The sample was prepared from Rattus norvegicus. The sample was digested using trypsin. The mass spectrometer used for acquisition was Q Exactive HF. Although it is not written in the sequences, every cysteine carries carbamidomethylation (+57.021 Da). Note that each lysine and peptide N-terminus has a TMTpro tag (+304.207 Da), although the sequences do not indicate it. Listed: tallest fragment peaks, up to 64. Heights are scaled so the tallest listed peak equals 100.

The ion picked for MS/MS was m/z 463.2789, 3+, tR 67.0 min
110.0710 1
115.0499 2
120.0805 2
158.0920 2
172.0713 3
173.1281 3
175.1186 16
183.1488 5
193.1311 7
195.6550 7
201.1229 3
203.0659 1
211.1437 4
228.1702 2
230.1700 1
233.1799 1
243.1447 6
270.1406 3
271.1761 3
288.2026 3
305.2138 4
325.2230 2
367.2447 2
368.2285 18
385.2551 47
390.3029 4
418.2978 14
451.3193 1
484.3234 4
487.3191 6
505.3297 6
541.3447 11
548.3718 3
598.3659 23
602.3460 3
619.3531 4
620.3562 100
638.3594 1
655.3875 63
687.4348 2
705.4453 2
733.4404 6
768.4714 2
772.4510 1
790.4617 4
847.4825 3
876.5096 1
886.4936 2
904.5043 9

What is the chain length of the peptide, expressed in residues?
It contains 11 residues.

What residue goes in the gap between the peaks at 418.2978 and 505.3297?
Peak-to-peak difference 87.0319; matches serine (S), residue mass 87.0320.

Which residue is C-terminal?
Arginine, symbol R.

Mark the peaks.
175.12 -> y1, 288.20 -> y2, 385.26 -> y3, 193.13 -> y3++, 484.32 -> y4, 541.34 -> y5, 271.18 -> y5++, 598.37 -> y6, 655.39 -> y7, 768.47 -> y8, 418.30 -> b1, 505.33 -> b2, 620.36 -> b3, 733.44 -> b4, 790.46 -> b5, 847.48 -> b6, 904.50 -> b7, 158.09 -> y1-NH3, 367.24 -> y3-H2O, 368.23 -> y3-NH3, 638.36 -> y7-NH3, 487.32 -> b2-H2O, 602.35 -> b3-H2O, 772.45 -> b5-H2O, 886.49 -> b7-H2O, 390.30 -> a1, 705.45 -> a4, 876.51 -> a7, 115.05 -> internal-GG, 172.07 -> internal-GGG, 183.15 -> internal-PL-CO, 203.07 -> internal-SD, 211.14 -> internal-PL, 305.21 -> tag ion

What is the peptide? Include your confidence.
ISDLGGGVPLR [firm, 99%]